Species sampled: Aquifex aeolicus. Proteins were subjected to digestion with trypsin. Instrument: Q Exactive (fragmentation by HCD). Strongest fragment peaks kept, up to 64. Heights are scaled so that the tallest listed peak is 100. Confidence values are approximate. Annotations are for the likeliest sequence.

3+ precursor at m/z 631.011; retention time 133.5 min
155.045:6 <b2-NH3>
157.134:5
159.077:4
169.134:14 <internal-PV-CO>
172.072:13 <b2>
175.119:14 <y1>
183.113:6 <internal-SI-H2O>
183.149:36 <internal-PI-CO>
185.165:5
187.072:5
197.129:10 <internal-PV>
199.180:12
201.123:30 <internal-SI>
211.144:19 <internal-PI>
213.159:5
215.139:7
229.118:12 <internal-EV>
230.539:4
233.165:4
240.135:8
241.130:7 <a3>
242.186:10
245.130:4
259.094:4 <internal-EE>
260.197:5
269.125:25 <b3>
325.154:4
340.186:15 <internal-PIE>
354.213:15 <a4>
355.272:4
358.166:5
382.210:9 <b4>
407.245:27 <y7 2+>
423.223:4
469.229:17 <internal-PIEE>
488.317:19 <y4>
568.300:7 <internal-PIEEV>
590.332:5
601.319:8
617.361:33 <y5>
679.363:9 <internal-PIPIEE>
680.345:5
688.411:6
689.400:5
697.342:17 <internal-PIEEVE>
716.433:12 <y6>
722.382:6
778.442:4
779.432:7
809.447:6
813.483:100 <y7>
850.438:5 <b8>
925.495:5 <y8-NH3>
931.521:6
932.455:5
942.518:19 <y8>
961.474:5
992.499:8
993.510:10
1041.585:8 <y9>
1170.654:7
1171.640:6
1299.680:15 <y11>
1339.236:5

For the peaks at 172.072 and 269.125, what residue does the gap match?
Taking the difference yields 97.053, in agreement with proline (P), residue mass 97.053.

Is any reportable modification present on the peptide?
Nope.

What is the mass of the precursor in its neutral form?
1890.011 Da, calculated as (m/z − 1.00728) × 3.

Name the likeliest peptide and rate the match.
{"GNPIPIEEVEPVESILR": 0.99}

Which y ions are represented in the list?
y1, y4, y5, y6, y7, y8, y9 and y11.

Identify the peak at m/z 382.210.
It is b4 at m/z 382.210: the first 4 residues (GNPI), charge 1+.

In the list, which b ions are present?
b2, b3, b4 and b8.

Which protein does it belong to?
Glutamate synthase [NADPH] large chain (gltB, O67512), residues 855 to 871.